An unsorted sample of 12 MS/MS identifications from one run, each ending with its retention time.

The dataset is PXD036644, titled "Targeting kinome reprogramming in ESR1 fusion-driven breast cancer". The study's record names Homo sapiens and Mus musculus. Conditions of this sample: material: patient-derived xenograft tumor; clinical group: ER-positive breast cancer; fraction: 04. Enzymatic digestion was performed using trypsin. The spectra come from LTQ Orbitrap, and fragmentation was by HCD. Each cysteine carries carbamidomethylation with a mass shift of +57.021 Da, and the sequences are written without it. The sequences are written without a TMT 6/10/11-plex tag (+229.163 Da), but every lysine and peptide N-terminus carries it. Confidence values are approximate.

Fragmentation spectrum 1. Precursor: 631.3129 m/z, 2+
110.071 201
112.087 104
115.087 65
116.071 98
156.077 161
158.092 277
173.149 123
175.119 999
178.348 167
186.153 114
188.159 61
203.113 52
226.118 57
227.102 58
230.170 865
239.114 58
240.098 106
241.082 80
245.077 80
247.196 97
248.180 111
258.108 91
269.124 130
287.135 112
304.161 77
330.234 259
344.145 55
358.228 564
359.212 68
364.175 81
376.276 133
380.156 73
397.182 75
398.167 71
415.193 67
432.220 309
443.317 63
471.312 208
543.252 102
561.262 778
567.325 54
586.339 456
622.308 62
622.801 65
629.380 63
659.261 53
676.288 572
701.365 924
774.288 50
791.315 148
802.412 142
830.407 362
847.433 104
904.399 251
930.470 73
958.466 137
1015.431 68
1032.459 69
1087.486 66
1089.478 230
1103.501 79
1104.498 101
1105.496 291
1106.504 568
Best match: QLDDEQER (confidence 0.99)
Ions assigned: 112.087 is imm. R-NH3; 158.092 is y1-NH3; 175.119 is y1; 230.170 is intact tag; 240.098 is int EQ-H2O; 245.077 is int DE; 258.108 is int EQ; 287.135 is y2-NH3; 304.161 is y2; 330.234 is a1; 344.145 is int LDD; 358.228 is b1; 415.193 is y3-NH3; 432.220 is y3; 443.317 is a2; 471.312 is b2; 543.252 is y4-H2O; 561.262 is y4; 586.339 is b3; 622.308 is precursor-H2O++; 622.801 is precursor-NH3++; 659.261 is y5-NH3; 676.288 is y5; 701.365 is b4; 774.288 is y6-NH3; 791.315 is y6; 802.412 is a5; 830.407 is b5; 904.399 is y7; 930.470 is a6; 958.466 is b6
Recorded at 26.8 min

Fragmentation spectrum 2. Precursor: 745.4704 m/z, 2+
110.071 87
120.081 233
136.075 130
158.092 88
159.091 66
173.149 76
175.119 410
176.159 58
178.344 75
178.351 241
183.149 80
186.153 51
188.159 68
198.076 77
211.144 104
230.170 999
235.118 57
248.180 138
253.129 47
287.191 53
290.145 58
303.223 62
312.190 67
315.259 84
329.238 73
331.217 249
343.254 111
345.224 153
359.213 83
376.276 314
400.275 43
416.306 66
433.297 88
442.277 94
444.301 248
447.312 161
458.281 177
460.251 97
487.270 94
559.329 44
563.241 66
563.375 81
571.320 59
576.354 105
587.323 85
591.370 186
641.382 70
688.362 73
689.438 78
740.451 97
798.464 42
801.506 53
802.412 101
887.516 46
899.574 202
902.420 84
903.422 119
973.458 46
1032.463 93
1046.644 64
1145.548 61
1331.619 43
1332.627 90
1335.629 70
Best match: TLFPLIEAK (confidence 0.99)
Ions assigned: 120.081 is imm. F; 230.170 is intact tag; 303.223 is a1; 331.217 is b1; 345.224 is y4++; 376.276 is y1; 416.306 is a2; 444.301 is b2; 447.312 is y2; 559.329 is y3-NH3; 563.375 is a3; 576.354 is y3; 591.370 is b3; 689.438 is y4; 801.506 is b5; 899.574 is y6; 1046.644 is y7
Recorded at 106.9 min

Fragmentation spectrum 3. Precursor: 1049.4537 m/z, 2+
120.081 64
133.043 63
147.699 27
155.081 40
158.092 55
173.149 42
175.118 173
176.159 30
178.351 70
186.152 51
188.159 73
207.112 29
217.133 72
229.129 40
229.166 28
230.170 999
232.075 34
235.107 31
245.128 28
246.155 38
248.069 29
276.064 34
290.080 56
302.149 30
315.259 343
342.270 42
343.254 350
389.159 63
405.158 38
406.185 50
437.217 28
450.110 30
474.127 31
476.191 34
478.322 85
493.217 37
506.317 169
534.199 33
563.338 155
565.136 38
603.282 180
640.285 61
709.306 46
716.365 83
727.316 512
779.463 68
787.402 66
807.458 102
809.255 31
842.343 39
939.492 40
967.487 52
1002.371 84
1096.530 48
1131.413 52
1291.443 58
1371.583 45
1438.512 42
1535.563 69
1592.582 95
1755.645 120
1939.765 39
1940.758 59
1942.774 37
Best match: IYGPFCECDSFSCAR (confidence 0.99)
Ions assigned: 120.081 is imm. F; 133.043 is imm. C(cam); 155.081 is int GP; 158.092 is y1-NH3; 175.118 is y1; 207.112 is int SF-CO; 217.133 is int PF-CO; 229.129 is y2-NH3; 230.170 is intact tag; 232.075 is int CA; 235.107 is int SF; 245.128 is int PF; 246.155 is y2; 248.069 is int SC; 276.064 is int CD; 290.080 is int CE; 302.149 is int GPF; 315.259 is a1; 343.254 is b1; 389.159 is y3-NH3; 405.158 is int PFC; 406.185 is y3; 450.110 is int CEC; 476.191 is y4-NH3; 478.322 is a2; 493.217 is y4; 506.317 is b2; 534.199 is int PFCE; 563.338 is b3; 565.136 is int CECD; 640.285 is y5; 709.306 is y6-H2O; 727.316 is y6; 779.463 is a5; 807.458 is b5; 809.255 is int PFCECD; 842.343 is y7; 939.492 is a6; 967.487 is b6; 1002.371 is y8; 1096.530 is b7; 1131.413 is y9; 1291.443 is y10; 1371.583 is b9; 1438.512 is y11; 1535.563 is y12; 1592.582 is y13; 1755.645 is y14
Recorded at 69.8 min

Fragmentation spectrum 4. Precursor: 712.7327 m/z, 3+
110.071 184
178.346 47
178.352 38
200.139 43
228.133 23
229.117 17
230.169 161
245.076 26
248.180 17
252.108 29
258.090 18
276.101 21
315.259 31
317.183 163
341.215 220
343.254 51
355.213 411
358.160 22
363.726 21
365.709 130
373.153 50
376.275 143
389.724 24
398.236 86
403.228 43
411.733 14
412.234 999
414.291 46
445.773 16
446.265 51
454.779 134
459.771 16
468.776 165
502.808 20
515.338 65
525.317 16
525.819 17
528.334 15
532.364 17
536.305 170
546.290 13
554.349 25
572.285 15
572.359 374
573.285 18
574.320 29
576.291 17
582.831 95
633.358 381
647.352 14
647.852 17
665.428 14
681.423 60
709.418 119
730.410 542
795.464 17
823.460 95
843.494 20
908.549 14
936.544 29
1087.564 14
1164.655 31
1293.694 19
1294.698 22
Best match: IATGHNIIDELPPCK (confidence 0.99)
Ions assigned: 110.071 is imm. H; 200.139 is int NI-CO; 228.133 is int NI; 229.117 is int ID; 230.169 is intact tag; 245.076 is int DE; 252.108 is int HN; 258.090 is int PC; 315.259 is a1; 317.183 is y3++; 341.215 is int NII; 343.254 is b1; 355.213 is b5++; 358.160 is int IDE; 365.709 is y4++; 376.275 is y1; 403.228 is b6-H2O++; 412.234 is b6++; 414.291 is b2; 459.771 is b7-H2O++; 468.776 is b7++; 515.338 is b3; 525.317 is b8++; 525.819 is b8++ 13C; 536.305 is y2; 554.349 is b4-H2O; 572.359 is b4; 574.320 is b9-NH3++; 582.831 is b9++; 633.358 is y3; 647.352 is b10++; 647.852 is b10++ 13C; 681.423 is a5; 709.418 is b5; 730.410 is y4; 795.464 is a6; 823.460 is b6; 843.494 is y5; 908.549 is a7; 936.544 is b7; 1087.564 is y7; 1164.655 is b9; 1293.694 is b10; 1294.698 is b10 13C
Recorded at 67.2 min

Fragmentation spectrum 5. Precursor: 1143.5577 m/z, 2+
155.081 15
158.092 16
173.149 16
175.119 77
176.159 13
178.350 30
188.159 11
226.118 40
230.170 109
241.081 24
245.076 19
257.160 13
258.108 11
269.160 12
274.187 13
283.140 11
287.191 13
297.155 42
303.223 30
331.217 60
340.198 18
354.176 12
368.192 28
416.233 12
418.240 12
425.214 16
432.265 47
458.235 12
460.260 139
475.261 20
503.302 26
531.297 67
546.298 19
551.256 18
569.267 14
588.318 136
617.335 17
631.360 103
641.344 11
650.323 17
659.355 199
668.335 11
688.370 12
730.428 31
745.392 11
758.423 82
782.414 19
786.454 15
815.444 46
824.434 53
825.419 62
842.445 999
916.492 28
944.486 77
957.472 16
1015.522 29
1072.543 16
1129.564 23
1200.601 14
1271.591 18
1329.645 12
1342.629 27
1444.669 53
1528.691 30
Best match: TEAGAVGEAGGAEDPGAAAGGSVR (confidence 0.99)
Ions assigned: 155.081 is int PG; 158.092 is y1-NH3; 175.119 is y1; 226.118 is int PGA; 230.170 is intact tag; 245.076 is int ED; 257.160 is y2-NH3; 258.108 is int EAG; 274.187 is y2; 297.155 is int PGAA; 303.223 is a1; 331.217 is b1; 368.192 is int PGAAA; 418.240 is y4; 425.214 is int PGAAAG; 432.265 is a2; 458.235 is y5-NH3; 460.260 is b2; 475.261 is y5; 503.302 is a3; 531.297 is b3; 546.298 is y6; 588.318 is b4; 617.335 is y7; 631.360 is a5; 641.344 is b5-H2O; 659.355 is b5; 688.370 is y8; 730.428 is a6; 745.392 is y9; 758.423 is b6; 815.444 is b7; 824.434 is y10-H2O; 825.419 is y10-NH3; 842.445 is y10; 916.492 is a8; 944.486 is b8; 957.472 is y11; 1015.522 is b9; 1072.543 is b10; 1129.564 is b11; 1200.601 is b12; 1271.591 is y15; 1329.645 is b13; 1342.629 is y16; 1444.669 is b14; 1528.691 is y18
Recorded at 39.0 min

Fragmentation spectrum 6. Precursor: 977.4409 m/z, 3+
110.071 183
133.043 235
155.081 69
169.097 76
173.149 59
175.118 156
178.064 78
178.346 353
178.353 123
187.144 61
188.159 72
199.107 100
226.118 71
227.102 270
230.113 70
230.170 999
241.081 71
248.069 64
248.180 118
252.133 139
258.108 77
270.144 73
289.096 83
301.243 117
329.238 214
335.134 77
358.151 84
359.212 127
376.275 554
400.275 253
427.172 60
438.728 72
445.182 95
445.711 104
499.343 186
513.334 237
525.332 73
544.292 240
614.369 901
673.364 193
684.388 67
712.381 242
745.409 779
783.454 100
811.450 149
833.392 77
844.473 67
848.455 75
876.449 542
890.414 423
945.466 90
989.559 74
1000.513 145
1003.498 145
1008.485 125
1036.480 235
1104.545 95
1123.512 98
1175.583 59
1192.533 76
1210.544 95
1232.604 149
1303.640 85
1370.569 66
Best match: VAVDMMCSSCQEAGATIGCCHK (confidence 0.99)
Ions assigned: 110.071 is imm. H; 133.043 is imm. C(cam); 230.113 is int GAT; 230.170 is intact tag; 248.069 is int CS; 258.108 is int QE; 289.096 is int CQ; 301.243 is a1; 329.238 is b1; 376.275 is y1; 400.275 is b2; 445.711 is y5++; 499.343 is b3; 513.334 is y2; 614.369 is b4; 673.364 is y3; 745.409 is b5; 833.392 is y4; 848.455 is a6; 876.449 is b6; 890.414 is y5; 1003.498 is y6; 1008.485 is a7; 1036.480 is b7; 1104.545 is y7; 1123.512 is b8; 1175.583 is y8; 1192.533 is b9-H2O; 1210.544 is b9; 1232.604 is y9; 1303.640 is y10; 1370.569 is b10
Recorded at 61.8 min

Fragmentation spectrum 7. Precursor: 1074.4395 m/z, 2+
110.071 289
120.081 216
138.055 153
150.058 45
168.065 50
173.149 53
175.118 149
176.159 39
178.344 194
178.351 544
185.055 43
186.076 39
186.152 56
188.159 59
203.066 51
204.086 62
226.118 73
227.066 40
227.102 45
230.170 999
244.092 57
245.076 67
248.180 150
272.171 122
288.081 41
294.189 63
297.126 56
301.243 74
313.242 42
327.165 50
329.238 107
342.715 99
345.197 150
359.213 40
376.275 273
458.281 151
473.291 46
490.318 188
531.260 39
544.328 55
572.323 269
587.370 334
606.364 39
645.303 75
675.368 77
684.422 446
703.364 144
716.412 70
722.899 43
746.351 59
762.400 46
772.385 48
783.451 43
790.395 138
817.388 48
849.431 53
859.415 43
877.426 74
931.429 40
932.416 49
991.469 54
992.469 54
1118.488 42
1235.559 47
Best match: VENMSSNQDGNDSDEFM (confidence 0.99)
Ions assigned: 120.081 is imm. F; 150.058 is y1; 230.170 is intact tag; 297.126 is y2; 301.243 is a1; 329.238 is b1; 458.281 is b2; 544.328 is a3; 572.323 is b3; 675.368 is a4; 703.364 is b4; 762.400 is a5; 772.385 is b5-H2O; 790.395 is b5; 849.431 is a6; 859.415 is b6-H2O; 877.426 is b6; 991.469 is b7; 992.469 is b7 13C
Recorded at 61.2 min

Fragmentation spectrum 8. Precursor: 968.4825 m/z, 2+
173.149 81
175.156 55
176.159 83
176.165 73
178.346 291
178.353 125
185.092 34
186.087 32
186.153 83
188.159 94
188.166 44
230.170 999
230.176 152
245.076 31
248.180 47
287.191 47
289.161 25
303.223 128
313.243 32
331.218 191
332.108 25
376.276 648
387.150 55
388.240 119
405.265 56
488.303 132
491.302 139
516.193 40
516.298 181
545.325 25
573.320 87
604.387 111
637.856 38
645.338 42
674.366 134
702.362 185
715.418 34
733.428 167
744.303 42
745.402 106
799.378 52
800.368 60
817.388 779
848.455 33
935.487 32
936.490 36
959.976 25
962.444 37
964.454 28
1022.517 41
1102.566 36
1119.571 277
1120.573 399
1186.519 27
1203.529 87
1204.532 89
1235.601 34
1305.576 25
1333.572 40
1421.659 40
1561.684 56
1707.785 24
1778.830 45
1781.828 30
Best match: TGQGEDPSSDELDK (confidence 0.99)
Ions assigned: 185.092 is int PS; 186.087 is int GQ; 230.170 is intact tag; 245.076 is int ED; 303.223 is a1; 331.218 is b1; 332.108 is int SDE; 376.276 is y1; 387.150 is int DPSS; 388.240 is b2; 488.303 is a3; 491.302 is y2; 516.193 is int PSSDE; 516.298 is b3; 545.325 is a4; 573.320 is b4; 604.387 is y3; 674.366 is a5; 702.362 is b5; 715.418 is y4-H2O; 733.428 is y4; 799.378 is b6-H2O; 800.368 is b6-NH3; 817.388 is b6; 848.455 is y5; 935.487 is y6; 936.490 is y6 13C; 1022.517 is y7; 1119.571 is y8; 1203.529 is b10; 1204.532 is b10 13C
Recorded at 39.0 min

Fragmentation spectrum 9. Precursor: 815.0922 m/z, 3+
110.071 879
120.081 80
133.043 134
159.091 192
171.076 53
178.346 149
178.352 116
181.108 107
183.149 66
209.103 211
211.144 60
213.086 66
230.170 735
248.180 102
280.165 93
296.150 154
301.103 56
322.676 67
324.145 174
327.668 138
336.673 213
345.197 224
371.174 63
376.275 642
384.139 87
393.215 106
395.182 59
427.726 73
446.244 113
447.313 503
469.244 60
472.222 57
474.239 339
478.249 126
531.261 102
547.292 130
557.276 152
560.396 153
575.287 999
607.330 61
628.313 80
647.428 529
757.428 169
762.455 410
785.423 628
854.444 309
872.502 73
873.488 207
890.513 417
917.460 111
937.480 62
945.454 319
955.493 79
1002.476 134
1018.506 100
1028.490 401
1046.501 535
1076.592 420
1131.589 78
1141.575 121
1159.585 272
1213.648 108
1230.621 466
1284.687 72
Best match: DETPLCTIAHWQDSLAK (confidence 0.99)
Ions assigned: 110.071 is imm. H; 133.043 is imm. C(cam); 159.091 is imm. W; 181.108 is int AH-CO; 183.149 is int PL-CO; 209.103 is int AH; 211.144 is int PL; 230.170 is intact tag; 296.150 is int HW-CO; 324.145 is int HW; 345.197 is b1; 371.174 is int PLC; 376.275 is y1; 395.182 is int AHW; 446.244 is a2; 447.313 is y2; 472.222 is int TPLC; 474.239 is b2; 547.292 is a3; 557.276 is b3-H2O; 560.396 is y3; 575.287 is b3; 607.330 is y8++; 647.428 is y4; 757.428 is a5; 762.455 is y5; 785.423 is b5; 872.502 is y6-H2O; 873.488 is y6-NH3; 890.513 is y6; 917.460 is a6; 945.454 is b6; 1018.506 is a7; 1028.490 is b7-H2O; 1046.501 is b7; 1076.592 is y7; 1131.589 is a8; 1141.575 is b8-H2O; 1159.585 is b8; 1213.648 is y8; 1230.621 is b9; 1284.687 is y9
Recorded at 85.8 min

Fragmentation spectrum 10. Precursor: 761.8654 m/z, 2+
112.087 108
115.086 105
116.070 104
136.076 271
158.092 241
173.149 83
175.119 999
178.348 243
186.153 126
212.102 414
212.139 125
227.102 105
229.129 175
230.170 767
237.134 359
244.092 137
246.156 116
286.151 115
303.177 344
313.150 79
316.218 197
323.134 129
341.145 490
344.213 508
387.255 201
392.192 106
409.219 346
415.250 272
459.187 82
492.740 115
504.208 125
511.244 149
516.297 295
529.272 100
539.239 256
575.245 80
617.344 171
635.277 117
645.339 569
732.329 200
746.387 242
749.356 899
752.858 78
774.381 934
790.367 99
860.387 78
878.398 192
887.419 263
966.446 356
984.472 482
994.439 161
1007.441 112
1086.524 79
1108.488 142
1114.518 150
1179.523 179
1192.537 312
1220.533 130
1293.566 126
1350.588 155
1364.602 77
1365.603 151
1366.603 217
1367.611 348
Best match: NATEEPNEYAR (confidence 0.99)
Ions assigned: 112.087 is imm. R-NH3; 136.076 is imm. Y; 158.092 is y1-NH3; 175.119 is y1; 212.102 is int PN; 227.102 is int EP; 229.129 is y2-NH3; 230.170 is intact tag; 244.092 is int NE; 246.156 is y2; 316.218 is a1; 323.134 is int EPN-H2O; 341.145 is int EPN; 344.213 is b1; 387.255 is a2; 392.192 is y3-NH3; 409.219 is y3; 415.250 is b2; 504.208 is int PNEY; 516.297 is b3; 575.245 is int PNEYA; 617.344 is a4; 635.277 is y5-NH3; 645.339 is b4; 732.329 is y6-NH3; 746.387 is a5; 749.356 is y6; 752.858 is precursor-H2O++; 774.381 is b5; 860.387 is y7-H2O; 878.398 is y7; 1007.441 is y8; 1086.524 is a8; 1108.488 is y9; 1114.518 is b8; 1179.523 is y10
Recorded at 29.4 min

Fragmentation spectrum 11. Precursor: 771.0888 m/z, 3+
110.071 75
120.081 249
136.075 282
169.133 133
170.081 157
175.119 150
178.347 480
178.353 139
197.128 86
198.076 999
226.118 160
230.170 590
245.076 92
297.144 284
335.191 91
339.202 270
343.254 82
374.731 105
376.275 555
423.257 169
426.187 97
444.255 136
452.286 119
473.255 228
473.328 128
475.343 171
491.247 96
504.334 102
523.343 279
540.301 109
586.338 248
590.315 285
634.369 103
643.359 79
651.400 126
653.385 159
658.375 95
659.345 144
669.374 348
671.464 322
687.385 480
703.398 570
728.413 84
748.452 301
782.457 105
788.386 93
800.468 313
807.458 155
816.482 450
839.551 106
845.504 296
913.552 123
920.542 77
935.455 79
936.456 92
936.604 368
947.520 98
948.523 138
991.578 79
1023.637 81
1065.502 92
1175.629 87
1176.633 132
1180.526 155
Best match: CTVLLMLDYQPPQFK (confidence 0.99)
Ions assigned: 120.081 is imm. F; 136.075 is imm. Y; 230.170 is intact tag; 374.731 is y4++; 376.275 is y1; 423.257 is y5++; 491.247 is b2; 523.343 is y2; 590.315 is b3; 634.369 is y3-NH3; 651.400 is y3; 703.398 is b4; 748.452 is y4; 816.482 is b5; 845.504 is y5; 947.520 is b6; 1175.629 is b8
Recorded at 99.8 min

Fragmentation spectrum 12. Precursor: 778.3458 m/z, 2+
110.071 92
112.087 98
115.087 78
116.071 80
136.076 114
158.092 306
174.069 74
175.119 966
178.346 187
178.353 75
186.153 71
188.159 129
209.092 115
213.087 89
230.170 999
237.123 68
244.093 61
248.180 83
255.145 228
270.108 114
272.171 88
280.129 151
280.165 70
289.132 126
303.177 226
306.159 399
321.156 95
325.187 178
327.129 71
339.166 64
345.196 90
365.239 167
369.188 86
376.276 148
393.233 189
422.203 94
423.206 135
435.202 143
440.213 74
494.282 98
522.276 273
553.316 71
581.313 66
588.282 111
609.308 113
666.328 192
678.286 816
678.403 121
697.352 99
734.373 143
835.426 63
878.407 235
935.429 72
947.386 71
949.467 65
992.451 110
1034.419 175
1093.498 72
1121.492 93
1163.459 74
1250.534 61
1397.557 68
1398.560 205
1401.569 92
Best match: YESGPDGGEEMR (confidence 0.99)
Ions assigned: 112.087 is imm. R-NH3; 136.076 is imm. Y; 158.092 is y1-NH3; 175.119 is y1; 213.087 is int PD; 230.170 is intact tag; 244.093 is int GGE; 270.108 is int GPD; 289.132 is y2-NH3; 306.159 is y2; 327.129 is int GPDG; 365.239 is a1; 393.233 is b1; 435.202 is y3; 494.282 is a2; 522.276 is b2; 581.313 is a3; 609.308 is b3; 666.328 is b4; 678.286 is y6; 878.407 is b6; 935.429 is b7; 947.386 is y9; 992.451 is b8; 1034.419 is y10; 1093.498 is a9; 1121.492 is b9; 1163.459 is y11; 1250.534 is b10
Recorded at 32.3 min